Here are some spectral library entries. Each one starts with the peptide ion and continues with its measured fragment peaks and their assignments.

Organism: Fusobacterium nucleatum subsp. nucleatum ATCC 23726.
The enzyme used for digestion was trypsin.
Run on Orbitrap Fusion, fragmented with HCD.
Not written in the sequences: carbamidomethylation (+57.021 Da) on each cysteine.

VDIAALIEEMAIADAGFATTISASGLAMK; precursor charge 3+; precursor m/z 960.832
173.453,"82"
185.129,"25" int IA
201.124,"23" int IS
215.139,"17" int TI
243.134,"21" int IE
256.166,"30" int IAA
278.153,"22" y2
286.140,"17"
300.156,"41" int DIA
328.187,"37" b3
329.186,"15"
330.112,"17"
349.191,"32" y3
357.178,"26"
369.250,"22" int IAAL
371.193,"59" int DIAA
389.183,"21"
399.225,"20" b4
417.178,"19"
442.267,"16" a5
445.140,"38"
469.241,"16"
470.262,"52" b5
484.277,"42"
488.215,"28"
519.296,"35" y5
558.224,"21"
583.346,"62" b6
606.329,"43" y6
677.365,"36" y7
696.430,"17" b7
764.399,"100" y8
877.483,"48" y9
954.513,"30" b9
978.530,"38" y10
1079.576,"49" y11
1150.617,"61" y12
1157.594,"15"
1263.704,"30"
1354.707,"22" y14
Chance of being right: 99%

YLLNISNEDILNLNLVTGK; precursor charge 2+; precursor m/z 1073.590
157.134,"23"
173.453,"44"
175.119,"24"
183.113,"19" int IS-H2O
185.129,"32"
199.181,"18" int LL-CO
200.140,"37" int LN-CO
201.124,"20" int IS
204.135,"30" y2
227.176,"18" int LL
228.135,"91" int LN
235.108,"15"
242.150,"42"
249.160,"100" a2
277.155,"100" b2
296.197,"20"
305.183,"68" y3
341.219,"49" int LLN
345.218,"17"
390.240,"29" b3
391.199,"20"
404.251,"31" y4
455.262,"19" int LNLN
459.261,"27"
504.283,"32" b4
517.336,"16" y5
631.379,"38" y6
644.374,"16"
701.328,"18"
744.460,"27" y7
858.506,"44" y8
899.450,"17"
971.590,"32" y9
985.499,"19"
1175.649,"25"
1176.657,"44"
1199.698,"16" y11
1279.605,"17"
1444.671,"17"
1529.816,"24" y14
Chance of being right: 99%